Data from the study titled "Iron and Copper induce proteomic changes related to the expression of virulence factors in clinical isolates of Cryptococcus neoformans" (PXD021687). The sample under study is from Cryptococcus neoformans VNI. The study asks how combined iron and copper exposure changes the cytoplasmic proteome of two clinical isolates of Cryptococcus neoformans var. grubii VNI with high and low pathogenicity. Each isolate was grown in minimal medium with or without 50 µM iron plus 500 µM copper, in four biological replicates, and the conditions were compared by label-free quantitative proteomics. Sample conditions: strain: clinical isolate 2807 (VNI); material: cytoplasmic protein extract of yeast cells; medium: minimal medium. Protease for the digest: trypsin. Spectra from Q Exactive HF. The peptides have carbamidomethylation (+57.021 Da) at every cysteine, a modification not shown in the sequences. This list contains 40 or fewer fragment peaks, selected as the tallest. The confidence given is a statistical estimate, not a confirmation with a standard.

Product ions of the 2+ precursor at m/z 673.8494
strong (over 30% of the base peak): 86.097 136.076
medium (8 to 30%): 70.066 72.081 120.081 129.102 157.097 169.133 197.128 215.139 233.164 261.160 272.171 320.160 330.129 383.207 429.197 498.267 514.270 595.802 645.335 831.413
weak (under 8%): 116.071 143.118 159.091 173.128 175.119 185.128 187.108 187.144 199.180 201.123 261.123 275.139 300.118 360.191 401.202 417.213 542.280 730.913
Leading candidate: GVYPVWFPEPR
Estimated confidence: 0.99
Mods: none
Molecular formula: C67H91N15O15
Calculated mass: 1345.6819 Da
Mass error: +1.7 ppm
Share of listed intensity explained: 67%
Cleavages seen: 8 of 10
Source protein: Pyruvate kinase (CNAG_01820, J9VX99)
Residues: 492-502
Protein's organism: Cryptococcus neoformans
Fragment matches: 136.076 [imm. Y] | 197.128 [internal-PV] | 70.066 [imm. P] | 498.267 [y4] | 120.081 [imm. F] | 272.171 [y2] | 169.133 [internal-PV-CO] | 72.081 [imm. V] | 514.270 [y8++] | 129.102 [a2] | 645.335 [y5] | 320.160 [b3] | 831.413 [y6] | 595.802 [y9++] | 157.097 [b2] | 383.207 [y3-H2O] | 159.091 [imm. W] | 417.213 [b4] | 360.191 [internal-VYP] | 175.119 [y1] | 261.123 [internal-YP]